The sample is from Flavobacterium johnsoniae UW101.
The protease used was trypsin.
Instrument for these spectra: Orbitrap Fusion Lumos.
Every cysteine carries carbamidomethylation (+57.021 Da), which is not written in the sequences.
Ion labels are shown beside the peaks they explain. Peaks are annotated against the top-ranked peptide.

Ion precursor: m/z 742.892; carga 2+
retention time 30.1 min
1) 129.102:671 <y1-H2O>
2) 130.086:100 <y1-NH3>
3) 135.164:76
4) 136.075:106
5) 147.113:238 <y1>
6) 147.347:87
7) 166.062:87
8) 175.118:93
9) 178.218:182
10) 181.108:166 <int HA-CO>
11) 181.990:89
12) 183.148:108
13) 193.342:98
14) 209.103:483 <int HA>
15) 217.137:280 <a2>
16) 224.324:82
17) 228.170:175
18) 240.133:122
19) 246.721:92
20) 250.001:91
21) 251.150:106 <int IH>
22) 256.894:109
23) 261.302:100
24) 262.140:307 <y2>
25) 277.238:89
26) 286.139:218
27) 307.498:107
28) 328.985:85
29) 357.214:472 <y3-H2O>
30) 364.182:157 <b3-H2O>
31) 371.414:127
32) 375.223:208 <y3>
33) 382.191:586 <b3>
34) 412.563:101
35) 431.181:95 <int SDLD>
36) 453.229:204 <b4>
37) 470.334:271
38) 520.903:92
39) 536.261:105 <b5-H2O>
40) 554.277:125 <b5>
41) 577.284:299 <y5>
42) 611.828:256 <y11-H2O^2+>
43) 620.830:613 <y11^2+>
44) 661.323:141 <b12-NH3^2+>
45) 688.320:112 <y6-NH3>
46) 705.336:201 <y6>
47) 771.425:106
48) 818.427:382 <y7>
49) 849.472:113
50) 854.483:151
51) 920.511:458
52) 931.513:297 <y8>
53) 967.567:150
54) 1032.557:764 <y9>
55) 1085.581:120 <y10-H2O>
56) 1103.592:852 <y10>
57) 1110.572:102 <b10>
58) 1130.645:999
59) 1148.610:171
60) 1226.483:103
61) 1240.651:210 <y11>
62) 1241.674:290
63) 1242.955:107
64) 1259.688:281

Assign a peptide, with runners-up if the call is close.
MIHATILQSDLDK
Chance of being right: 99%
Alternatives: none found

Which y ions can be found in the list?
y1, y2, y3, y5, y6, y7, y8, y9, y10 and y11.